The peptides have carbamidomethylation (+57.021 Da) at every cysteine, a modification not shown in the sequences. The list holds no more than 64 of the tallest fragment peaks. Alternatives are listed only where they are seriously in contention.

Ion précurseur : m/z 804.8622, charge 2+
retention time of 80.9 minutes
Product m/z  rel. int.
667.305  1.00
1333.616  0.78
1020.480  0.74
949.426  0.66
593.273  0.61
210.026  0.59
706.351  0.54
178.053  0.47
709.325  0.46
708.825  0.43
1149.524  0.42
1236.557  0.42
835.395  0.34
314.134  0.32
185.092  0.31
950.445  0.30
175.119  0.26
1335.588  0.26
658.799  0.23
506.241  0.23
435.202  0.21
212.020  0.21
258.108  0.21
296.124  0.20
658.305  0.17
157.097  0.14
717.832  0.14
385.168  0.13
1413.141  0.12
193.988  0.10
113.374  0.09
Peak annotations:
- 175.12: y1+
- 435.20: y3+
- 506.24: y4+
- 593.27: y5+
- 706.35: y6+
- 835.40: y7+
- 1020.48: y9+
- 1149.52: y10+
- 1236.56: y11+
- 1333.62: y12+
- 667.31: y12++
- 717.83: y13++
- 658.31: y12-H2O++
- 658.80: y12-NH3++
- 708.83: y13-H2O++
- 709.33: y13-NH3++
- 258.11: b3-H2O+
- 157.10: int(PS-CO)
- 185.09: int(PS)
- 296.12: int(PSE-H2O)
- 314.13: int(PSE)
Putative peptide: SSTPSEANEISAMER
How sure: 99%
Runners-up: none
Elemental formula: C63H105N19O28S
Theoretical neutral mass: 1607.7097 Da
Intensity explained: 73%
Bonds covered: 11 of 14
Precursor neutral mass: 1607.710 Da
Peptide ends: one end was not made by the enzyme
Order not shown by the fragments: A7-N8, M13-E14

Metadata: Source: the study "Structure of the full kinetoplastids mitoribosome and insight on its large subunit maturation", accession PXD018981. Species in the dataset: Leishmania tarentolae and Trypanosoma cruzi cruzi. The protease here was trypsin. What were the spectra measured on? Q Exactive.